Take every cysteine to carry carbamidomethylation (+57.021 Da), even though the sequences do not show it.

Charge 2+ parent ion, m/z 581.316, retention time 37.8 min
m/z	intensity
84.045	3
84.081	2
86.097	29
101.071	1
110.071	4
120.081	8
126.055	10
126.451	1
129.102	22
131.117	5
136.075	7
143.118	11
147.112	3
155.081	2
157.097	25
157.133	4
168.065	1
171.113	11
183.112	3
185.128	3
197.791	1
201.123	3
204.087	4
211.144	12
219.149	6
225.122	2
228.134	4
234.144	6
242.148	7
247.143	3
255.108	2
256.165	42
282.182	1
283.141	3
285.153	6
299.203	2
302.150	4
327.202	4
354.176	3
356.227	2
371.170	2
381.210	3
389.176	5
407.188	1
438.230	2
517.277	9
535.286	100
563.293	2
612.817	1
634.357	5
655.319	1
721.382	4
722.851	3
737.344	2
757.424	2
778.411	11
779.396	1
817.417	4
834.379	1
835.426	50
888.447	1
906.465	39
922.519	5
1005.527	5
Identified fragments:
ion	m/z
y1	147.11
y2	234.14
y3	381.21
y4	438.23
y5	535.29
y6	634.36
y7	721.38
y8	778.41
y9	835.43
y10	906.47
y11	1005.53
b2	157.10
b3	256.17
b4	327.20
y5-H2O	517.28
y9-H2O	817.42
y10-H2O	888.45
a2	129.10
internal VA-CO	143.12
internal PG	155.08
internal VA	171.11
internal VAG	228.13
internal VAGG	285.15
internal PGF	302.15
imm(K-NH3)	84.08
imm(F)	120.08
Best hit: GVVAGGSVPGFSK, probability 0.99
Elemental formula: C52H84N14O16 | Cleavages seen: 11 of 12 | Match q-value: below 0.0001 | Organism: Sordaria macrospora | Observed mass: 1160.617 Da | Order not fixed by the main ion series: G1-V2

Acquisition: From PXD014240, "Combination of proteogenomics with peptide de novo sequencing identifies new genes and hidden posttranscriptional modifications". Sample: Sordaria macrospora. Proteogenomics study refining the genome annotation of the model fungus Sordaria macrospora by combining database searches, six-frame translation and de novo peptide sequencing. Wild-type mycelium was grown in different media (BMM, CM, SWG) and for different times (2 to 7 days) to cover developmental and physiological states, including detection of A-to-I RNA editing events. Digest: trypsin.